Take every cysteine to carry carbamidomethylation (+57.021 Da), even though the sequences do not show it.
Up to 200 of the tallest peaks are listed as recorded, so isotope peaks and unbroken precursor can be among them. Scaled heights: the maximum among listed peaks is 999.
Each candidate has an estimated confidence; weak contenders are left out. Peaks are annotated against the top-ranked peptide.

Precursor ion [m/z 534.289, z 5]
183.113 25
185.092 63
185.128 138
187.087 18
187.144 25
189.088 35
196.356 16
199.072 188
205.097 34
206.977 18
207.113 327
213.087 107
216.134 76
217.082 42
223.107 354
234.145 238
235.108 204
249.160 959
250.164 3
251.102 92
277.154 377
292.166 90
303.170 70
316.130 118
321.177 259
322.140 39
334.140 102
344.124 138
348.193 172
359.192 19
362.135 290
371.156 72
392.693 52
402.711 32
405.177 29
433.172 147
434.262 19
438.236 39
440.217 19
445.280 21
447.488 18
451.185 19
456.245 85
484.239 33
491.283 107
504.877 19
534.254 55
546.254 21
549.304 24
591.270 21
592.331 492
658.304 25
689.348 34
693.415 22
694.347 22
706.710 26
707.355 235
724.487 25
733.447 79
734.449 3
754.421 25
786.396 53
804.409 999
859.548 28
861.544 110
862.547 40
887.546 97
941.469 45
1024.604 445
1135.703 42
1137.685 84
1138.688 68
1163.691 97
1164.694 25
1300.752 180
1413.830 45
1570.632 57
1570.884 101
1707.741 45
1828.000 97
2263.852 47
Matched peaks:
234.145 y2 +SK
321.177 y3 +S
434.262 y4 +I
491.283 y5 +G
592.331 y6 +T
707.355 y7 +D
804.409 y8 +P
402.711 y8^2
941.469 y9 +H
1828.000 y16
217.082 b2 +ES
451.185 b4 +YA
216.134 y2-H2O
303.170 y3-H2O
689.348 y7-H2O
786.396 y8-H2O
199.072 b2-H2O
362.135 b3-H2O
433.172 b4-H2O
546.254 b5-H2O
189.088 a2
322.140 int SYA
348.193 int YAI
359.192 int TGIS
371.156 int PDTG
440.217 int YIY
484.239 int PDTGI
Candidates:
- ESYAIYIYKVLRQVHPDTGISSK (confidence 0.99)
Mods: none
Chemical formula: C122H191N31O36
Calculated mass: 2666.4068 Da
Share of listed intensity explained: 42%
Bonds covered: 11 of 22
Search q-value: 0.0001
Order taken from the database: E1-S2, Y3-A4, I5-I7, Y8-V14, S22-K23

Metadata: The sample was obtained from Schistosoma mansoni. Experimental condition: material: esophageal fragment; time: adult, 45 days after mouse infection. Digestion: trypsin.